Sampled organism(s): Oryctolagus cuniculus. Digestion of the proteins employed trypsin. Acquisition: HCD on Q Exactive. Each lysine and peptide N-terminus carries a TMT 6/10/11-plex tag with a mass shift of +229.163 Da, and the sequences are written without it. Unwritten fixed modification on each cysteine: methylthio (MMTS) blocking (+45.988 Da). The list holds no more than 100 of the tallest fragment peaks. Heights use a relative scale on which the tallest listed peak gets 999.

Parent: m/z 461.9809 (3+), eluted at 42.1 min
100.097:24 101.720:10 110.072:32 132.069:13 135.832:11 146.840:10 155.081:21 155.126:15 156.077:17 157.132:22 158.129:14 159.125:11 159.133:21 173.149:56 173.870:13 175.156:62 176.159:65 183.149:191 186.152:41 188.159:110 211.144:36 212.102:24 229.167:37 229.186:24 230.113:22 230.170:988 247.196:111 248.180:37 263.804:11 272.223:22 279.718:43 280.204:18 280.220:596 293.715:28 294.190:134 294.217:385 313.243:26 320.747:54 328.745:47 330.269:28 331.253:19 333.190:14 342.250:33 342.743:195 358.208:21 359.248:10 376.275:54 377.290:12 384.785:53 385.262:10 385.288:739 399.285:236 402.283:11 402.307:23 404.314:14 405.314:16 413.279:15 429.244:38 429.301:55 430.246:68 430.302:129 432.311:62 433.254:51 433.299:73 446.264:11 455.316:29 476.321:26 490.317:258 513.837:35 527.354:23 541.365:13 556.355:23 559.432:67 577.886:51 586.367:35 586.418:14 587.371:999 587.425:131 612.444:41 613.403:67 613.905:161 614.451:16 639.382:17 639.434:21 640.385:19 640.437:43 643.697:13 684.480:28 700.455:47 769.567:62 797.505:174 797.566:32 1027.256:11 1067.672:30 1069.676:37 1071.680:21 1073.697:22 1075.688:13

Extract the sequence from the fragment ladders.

The precursor's neutral mass is 1382.921 Da, given m/z 461.9809 and charge 3+.

y ladder, read from the C-terminal end, beginning with water plus a proton (19.018):
y1 376.275: +357.257 = K(+229.16)
y2 433.299: +57.024 = G
y3 490.317: +57.018 = G
y4 587.371: +97.054 = P
y5 700.455: +113.084 = L/I
y6 797.505: +97.050 = P
How far from the last y ion to MH+? 586.42 = K(+229.16) with the terminal +229.16

Starting from a proton (1.007), the b series reads from the N-terminus:
b1 587.425: +586.418 = K(+229.16) with the terminal +229.16
b2 684.480: +97.055 = P
b3 797.566: +113.086 = L/I

The matched peptide is KPIPGGK, calculated mass 1382.922 Da. Note that the steps do not separate L from I.

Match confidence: almost certain
Peaks accounted for: 376.275: y1, 433.299: y2, 490.317: y3, 587.371: y4, 294.190: y4++, 700.455: y5, 797.505: y6, 587.425: b1, 294.217: b1++, 684.480: b2, 342.743: b2++, 797.566: b3, 399.285: b3++, 476.321: b5++, 359.248: y1-NH3, 559.432: a1, 769.567: a3, 212.102: int(PGG), 230.170: intact tag